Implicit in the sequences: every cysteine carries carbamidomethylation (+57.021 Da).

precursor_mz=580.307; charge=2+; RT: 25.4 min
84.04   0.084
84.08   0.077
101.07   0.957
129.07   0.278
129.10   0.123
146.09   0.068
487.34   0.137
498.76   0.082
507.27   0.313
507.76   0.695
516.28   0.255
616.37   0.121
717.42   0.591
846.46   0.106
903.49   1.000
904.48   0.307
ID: GAQGETEALRK - 99%
Measured neutral mass: 1158.599 Da
Ions assigned: 84.04 Imm-E-H2O, 84.08 Imm-K-NH3, 101.07 a2+, 129.07 b2+, 129.10 y1-H2O+, 487.34 y4+, 507.27 y9-H2O++, 507.76 y9-NH3++, 516.28 y9++, 616.37 y5+, 717.42 y6+, 846.46 y7+, 903.49 y8+

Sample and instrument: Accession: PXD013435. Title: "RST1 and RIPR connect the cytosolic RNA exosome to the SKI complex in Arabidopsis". Organism of origin: Arabidopsis thaliana. Proteins were proteolysed with trypsin. Spectra were acquired on Q Exactive.